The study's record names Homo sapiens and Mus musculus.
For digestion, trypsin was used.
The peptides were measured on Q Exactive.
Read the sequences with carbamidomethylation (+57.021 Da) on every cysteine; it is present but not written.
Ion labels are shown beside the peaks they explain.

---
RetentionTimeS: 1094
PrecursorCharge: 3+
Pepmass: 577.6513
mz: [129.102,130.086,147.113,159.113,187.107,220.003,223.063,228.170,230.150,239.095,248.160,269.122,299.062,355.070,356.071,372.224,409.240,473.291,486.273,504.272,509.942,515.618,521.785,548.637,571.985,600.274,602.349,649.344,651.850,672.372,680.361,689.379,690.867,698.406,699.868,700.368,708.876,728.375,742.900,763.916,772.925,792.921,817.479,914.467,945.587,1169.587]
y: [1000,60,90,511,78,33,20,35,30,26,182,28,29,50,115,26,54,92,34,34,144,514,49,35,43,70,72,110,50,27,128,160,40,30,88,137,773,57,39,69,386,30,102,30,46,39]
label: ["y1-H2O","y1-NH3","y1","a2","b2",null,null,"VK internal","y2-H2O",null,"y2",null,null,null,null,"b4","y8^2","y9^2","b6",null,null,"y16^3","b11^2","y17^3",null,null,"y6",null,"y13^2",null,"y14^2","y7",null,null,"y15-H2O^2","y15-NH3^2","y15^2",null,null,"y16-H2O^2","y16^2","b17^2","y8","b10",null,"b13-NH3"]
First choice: SVKGGGGNEKKSGPTVTK
Chance of being right: 99%
Close rivals: none
Chemical formula: C72H127N23O26; Monoisotopic mass: 1729.9323 Da; Matched intensity: 84%; Species: Homo sapiens; Residues the ladder does not order: G7-E9, G13-V16